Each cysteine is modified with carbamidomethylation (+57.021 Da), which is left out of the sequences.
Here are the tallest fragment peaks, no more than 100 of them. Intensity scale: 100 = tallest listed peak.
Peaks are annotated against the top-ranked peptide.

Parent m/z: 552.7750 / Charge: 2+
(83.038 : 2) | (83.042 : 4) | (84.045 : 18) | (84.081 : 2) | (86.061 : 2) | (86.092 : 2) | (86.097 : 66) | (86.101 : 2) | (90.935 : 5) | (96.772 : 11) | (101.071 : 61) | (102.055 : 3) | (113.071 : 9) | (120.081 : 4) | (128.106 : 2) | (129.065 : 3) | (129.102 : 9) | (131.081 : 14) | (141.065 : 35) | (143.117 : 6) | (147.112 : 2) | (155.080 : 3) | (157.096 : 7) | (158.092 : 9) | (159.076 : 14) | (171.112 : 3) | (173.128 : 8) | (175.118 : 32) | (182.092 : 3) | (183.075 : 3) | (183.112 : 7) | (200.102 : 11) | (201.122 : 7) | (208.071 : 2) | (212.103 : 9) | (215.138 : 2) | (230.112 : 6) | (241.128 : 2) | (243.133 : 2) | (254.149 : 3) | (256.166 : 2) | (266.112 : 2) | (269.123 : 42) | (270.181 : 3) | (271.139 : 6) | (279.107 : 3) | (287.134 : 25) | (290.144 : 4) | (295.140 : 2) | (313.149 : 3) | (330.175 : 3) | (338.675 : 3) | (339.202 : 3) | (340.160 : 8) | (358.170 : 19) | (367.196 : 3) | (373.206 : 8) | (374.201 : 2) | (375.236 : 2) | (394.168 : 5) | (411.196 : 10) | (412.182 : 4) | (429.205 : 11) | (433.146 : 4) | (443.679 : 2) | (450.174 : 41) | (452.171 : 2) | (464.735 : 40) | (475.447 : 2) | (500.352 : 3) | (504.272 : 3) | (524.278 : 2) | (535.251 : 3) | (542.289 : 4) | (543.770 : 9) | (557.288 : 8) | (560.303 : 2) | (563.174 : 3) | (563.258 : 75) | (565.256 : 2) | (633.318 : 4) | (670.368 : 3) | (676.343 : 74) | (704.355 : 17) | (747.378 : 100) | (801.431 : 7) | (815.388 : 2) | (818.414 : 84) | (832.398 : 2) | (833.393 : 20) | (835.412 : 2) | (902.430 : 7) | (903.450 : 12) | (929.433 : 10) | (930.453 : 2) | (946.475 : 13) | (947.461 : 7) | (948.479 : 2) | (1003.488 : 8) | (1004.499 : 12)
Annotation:
y1	175.118
y2	290.144
y3	450.174
y4	563.258
y5	676.343
y5++	338.675
y6	747.378
y7	818.414
y8	946.475
b2	159.076
b3	287.134
b4	358.170
b5	429.205
b6	542.289
y1-NH3	158.092
y3-NH3	433.146
y8-H2O++	464.735
b2-H2O	141.065
b3-H2O	269.123
b4-H2O	340.160
b5-H2O	411.196
b5-NH3	412.182
b6-H2O	524.278
a2	131.081
a4	330.175
parent-H2O++	543.770
int. QA	200.102
int. TQ-H2O	212.103
int. TQ	230.112
int. AAL	256.166
int. QAA	271.139
immonium Q-NH3	84.045
immonium L/I	86.097
immonium Q	101.071
Proposed peptides: {"GTQAALLCDR": "high"}
Molecular formula: C44H77N15O16S
Calculated monoisotopic mass: 1103.5393 Da
Error: -3.5 ppm
Explained intensity: 73%
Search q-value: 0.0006
Neutral mass: 1103.535 Da
Order not fixed by the main ion series: G1-T2

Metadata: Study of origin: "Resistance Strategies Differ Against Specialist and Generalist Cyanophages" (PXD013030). The sample: organism: Synechococcus; treatment: cyanophage infection. The protease used was trypsin. Instrument used: Q Exactive. Fragmentation used: HCD.